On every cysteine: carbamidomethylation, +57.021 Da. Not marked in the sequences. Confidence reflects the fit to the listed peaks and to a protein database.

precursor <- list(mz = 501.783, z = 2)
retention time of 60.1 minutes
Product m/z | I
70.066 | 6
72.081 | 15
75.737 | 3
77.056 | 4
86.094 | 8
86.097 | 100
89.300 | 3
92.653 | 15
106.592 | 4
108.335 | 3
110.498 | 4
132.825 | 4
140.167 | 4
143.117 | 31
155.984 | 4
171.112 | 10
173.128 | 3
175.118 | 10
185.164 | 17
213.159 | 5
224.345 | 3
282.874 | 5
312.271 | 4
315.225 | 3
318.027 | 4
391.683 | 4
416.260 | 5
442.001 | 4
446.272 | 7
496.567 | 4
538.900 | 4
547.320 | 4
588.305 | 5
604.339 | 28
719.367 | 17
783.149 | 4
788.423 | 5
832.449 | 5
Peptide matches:
  GLIDGTTGLR, 0.99
Modifications: none | Molecular formula: C42H75N13O15 | Explained intensity: 58% | Backbone bonds with an ion: 6 of 9 | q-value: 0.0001 | Taxon: Sparus aurata | Measured neutral mass: 1001.551 Da | Order not shown by the fragments: G1-L2, T7-L9
Annotation:
m/z 86.097: L/I immonium
m/z 143.117: a2
m/z 604.339: y6
m/z 719.367: y7
m/z 171.112: b2
m/z 175.118: y1
m/z 446.272: y4
m/z 832.449: y8
m/z 547.320: y5

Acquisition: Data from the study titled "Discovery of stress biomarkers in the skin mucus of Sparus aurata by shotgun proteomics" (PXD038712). The sample was obtained from Sparus aurata. Experimental condition: material: skin mucus; treatment: hypoxia. Digestion: trypsin. For these measurements the instrument was Q Exactive.